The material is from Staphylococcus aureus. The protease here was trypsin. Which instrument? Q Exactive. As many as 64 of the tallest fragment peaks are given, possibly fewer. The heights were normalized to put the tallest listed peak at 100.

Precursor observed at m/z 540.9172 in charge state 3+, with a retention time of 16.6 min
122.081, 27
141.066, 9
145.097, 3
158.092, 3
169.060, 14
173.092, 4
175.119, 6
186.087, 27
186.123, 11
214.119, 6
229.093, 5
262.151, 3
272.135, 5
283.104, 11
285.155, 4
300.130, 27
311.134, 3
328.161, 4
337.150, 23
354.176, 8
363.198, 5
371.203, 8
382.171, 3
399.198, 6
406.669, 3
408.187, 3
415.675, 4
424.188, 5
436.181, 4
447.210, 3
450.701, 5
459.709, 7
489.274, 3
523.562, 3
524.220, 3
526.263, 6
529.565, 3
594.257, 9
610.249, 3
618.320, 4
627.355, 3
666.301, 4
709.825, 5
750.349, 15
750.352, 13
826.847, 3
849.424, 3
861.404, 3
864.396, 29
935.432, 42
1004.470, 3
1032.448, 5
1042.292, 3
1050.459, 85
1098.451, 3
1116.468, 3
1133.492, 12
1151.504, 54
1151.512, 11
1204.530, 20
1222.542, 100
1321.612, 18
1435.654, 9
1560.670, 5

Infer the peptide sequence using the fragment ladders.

The 3+ precursor ion, m/z 540.9172, has neutral mass 1619.730 Da.

The y series is read from the C-terminus and starts from water plus a proton (19.018):
y1 175.119: +156.101 = R
y2 262.151: +87.032 = S
y3 363.198: +101.047 = T
y4 526.263: +163.065 = Y
y6 750.352: +224.089 = a gap that could be H + S
y7 864.396: +114.044 = N
y8 935.432: +71.036 = A
y9 1050.459: +115.027 = D
y10 1151.504: +101.045 = T
y11 1222.542: +71.038 = A
y12 1321.612: +99.070 = V
y13 1435.654: +114.042 = N
Gap between the last y ion and the whole peptide (MH+): 185.08 = a gap that could be A + N, or G + Q

From the N-terminus, the b series, with one proton (1.007) as its origin:
b2 186.087: +185.080 = a gap that could be A + N, or G + Q
b3 300.130: +114.043 = N
b4 399.198: +99.068 = V

What the steps support is <185.080>NVATDAN<224.089>YTSR; they leave the rest open.

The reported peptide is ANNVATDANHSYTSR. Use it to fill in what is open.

The gap of 185.080 is AN, calculated 185.080.
The gap of 224.089 is HS, calculated 224.091.
Whole peptide: calculated 1619.729 Da, measured 1619.730.

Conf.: 99%
Ion assignments:
- y1, 175.12
- y2, 262.15
- y3, 363.20
- y4, 526.26
- y6, 750.35
- y7, 864.40
- y8, 935.43
- y9, 1050.46
- y10, 1151.50
- y11, 1222.54
- y12, 1321.61
- y13, 1435.65
- b2, 186.09
- b3, 300.13
- b4, 399.20
- y7-NH3^2, 424.19
- y8-NH3^2, 459.71
- y9-H2O, 1032.45
- y10-H2O, 1133.49
- y11-H2O, 1204.53
- b2-NH3, 169.06
- b3-NH3, 283.10
- b4-NH3, 382.17
- a2, 158.09
- a3, 272.14
- a4, 371.20
- internal AT-CO, 145.10
- internal AT, 173.09
- internal NV-CO, 186.12
- internal NV, 214.12
- internal NN, 229.09
- internal NVA, 285.16
- internal NNV, 328.16